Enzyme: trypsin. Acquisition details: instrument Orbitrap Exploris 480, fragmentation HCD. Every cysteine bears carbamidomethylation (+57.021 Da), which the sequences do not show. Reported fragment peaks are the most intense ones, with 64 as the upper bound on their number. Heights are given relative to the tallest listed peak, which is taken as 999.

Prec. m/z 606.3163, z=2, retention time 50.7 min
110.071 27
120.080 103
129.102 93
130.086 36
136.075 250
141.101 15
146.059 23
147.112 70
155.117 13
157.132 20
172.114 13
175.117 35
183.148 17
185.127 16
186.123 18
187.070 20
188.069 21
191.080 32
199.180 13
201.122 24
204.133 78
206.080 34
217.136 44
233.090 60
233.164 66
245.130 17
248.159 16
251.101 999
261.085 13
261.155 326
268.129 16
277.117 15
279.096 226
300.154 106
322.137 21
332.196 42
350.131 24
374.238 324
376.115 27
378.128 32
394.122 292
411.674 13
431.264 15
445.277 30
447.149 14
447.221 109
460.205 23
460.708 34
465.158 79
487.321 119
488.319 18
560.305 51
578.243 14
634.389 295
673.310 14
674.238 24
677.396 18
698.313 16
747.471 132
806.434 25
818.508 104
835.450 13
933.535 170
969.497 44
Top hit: DYDAIFILGGK
Confidence: 99%
Close rivals: none found
Chemical formula: C57H86N12O17 | Bonds covered: 9 of 10 | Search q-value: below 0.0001 | Neutral mass: 1210.618 Da
Fragment assignments:
m/z 120.08: imm F
m/z 129.10: y1-H2O
m/z 130.09: y1-NH3
m/z 136.08: imm Y
m/z 147.11: y1
m/z 157.13: AI-CO internal
m/z 185.13: AI internal
m/z 186.12: y2-H2O
m/z 187.07: DA internal
m/z 204.13: y2
m/z 251.10: a2
m/z 261.09: b2-H2O
m/z 261.16: y3
m/z 279.10: b2
m/z 300.15: DAI internal
m/z 332.20: AIF internal
m/z 350.13: YDA internal
m/z 374.24: y4
m/z 376.12: b3-H2O
m/z 394.12: b3
m/z 431.26: FILG internal
m/z 445.28: AIFI internal
m/z 447.15: b4-H2O
m/z 447.22: DAIF internal
m/z 465.16: b4
m/z 487.32: y5
m/z 578.24: b5
m/z 634.39: y6
m/z 747.47: y7
m/z 818.51: y8
m/z 933.54: y9